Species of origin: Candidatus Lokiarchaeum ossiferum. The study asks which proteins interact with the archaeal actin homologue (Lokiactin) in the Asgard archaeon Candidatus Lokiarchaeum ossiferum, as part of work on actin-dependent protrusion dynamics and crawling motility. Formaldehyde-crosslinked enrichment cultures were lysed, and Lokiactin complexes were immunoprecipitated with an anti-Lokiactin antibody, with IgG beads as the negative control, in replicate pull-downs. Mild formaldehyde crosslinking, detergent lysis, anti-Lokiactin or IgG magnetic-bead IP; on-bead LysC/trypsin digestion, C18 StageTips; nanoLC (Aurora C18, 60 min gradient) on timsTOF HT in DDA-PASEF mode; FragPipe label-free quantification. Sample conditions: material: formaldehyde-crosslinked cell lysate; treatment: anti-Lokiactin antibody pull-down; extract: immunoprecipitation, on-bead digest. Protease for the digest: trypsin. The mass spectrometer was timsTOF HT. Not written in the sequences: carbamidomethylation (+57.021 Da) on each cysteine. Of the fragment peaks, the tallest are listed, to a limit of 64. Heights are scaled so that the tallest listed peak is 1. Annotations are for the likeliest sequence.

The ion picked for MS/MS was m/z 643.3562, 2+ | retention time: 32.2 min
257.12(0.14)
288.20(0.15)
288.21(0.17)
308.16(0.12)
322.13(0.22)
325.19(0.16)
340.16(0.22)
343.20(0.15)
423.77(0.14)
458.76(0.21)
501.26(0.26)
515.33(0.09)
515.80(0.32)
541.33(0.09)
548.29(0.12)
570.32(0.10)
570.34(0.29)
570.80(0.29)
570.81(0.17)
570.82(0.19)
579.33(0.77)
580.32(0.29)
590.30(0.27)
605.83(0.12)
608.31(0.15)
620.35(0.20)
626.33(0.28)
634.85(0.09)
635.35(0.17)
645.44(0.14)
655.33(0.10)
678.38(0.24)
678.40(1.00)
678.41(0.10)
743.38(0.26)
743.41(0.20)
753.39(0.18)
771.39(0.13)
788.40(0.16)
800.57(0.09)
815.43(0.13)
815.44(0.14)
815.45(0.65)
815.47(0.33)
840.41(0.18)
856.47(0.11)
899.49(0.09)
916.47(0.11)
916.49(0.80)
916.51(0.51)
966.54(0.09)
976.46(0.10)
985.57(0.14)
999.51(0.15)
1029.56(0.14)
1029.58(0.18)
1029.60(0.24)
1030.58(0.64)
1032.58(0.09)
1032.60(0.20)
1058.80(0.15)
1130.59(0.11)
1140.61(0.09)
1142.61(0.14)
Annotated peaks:
| m/z | ion |
|---|---|
| 288.20 | y2 +IR |
| 515.33 | y4 +NI |
| 678.40 | y5 +Y |
| 815.45 | y6 +H |
| 916.51 | y7 +T |
| 458.76 | y7 2+ |
| 1029.58 | y8 +L |
| 579.33 | y9 2+ +Q |
| 257.12 | b3 +GAQ |
| 608.31 | b6 +LTH |
| 771.39 | b7 +Y |
| 899.49 | y7-NH3 |
| 1140.61 | y9-NH3 |
| 570.32 | y9-H2O 2+ |
| 570.81 | y9-NH3 2+ |
| 605.83 | y10-H2O 2+ |
| 590.30 | b6-H2O |
| 634.85 | precursor-NH3 2+ |
| 325.19 | internal QLT-H2O |
| 343.20 | internal QLT |
Sequences that fit:
1. GAQLTHYNIIR - near certain, 99%
Theoretical neutral mass: 1284.6939 Da | Mass error: +3.1 ppm | Protein's organism: Candidatus Lokiarchaeum | Precursor neutral mass: 1284.698 Da